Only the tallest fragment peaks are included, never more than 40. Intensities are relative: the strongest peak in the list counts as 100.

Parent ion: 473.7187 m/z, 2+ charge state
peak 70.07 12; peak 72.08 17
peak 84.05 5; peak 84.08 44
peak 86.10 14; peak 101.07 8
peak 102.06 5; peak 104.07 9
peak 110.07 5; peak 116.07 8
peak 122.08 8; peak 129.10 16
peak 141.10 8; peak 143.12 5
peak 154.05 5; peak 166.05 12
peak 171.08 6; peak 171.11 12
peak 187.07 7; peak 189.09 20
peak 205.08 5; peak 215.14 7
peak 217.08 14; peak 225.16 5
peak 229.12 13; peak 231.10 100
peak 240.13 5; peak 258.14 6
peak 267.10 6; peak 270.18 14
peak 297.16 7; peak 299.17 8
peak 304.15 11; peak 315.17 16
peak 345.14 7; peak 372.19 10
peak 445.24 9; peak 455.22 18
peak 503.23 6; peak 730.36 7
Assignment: SEQVHVTM[+15.9949]
Confidence: 99%
Elemental formula: C38H63N11O15S
Calculated monoisotopic mass: 945.4226 Da
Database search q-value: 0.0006
Protein: E3 ubiquitin-protein ligase Topors (TOPORS, Q9NS56)
Marked peaks: 72.08 [immonium V]; 101.07 [immonium Q]; 102.06 [immonium E]; 110.07 [immonium H]; 166.05 [y1]; 189.09 [a2]; 217.08 [b2]; 267.10 [y2]; 345.14 [b3]; 503.23 [y4]; 730.36 [y6]

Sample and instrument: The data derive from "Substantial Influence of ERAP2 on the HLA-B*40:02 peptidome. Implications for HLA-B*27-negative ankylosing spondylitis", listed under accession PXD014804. The analysed material came from Homo sapiens. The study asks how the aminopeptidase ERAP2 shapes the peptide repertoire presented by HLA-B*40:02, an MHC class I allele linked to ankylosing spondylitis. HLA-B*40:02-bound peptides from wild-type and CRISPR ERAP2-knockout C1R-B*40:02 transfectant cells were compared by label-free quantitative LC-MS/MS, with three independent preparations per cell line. Experimental condition: strain: HMy2.C1R transfected with HLA-B*40:02; material: B lymphoblastoid cells; extract: HLA class I-bound peptides (W6/32 immunoaffinity, acid elution). The peptides were analyzed without enzymatic digestion. Note that the data were acquired on Q Exactive with HCD fragmentation.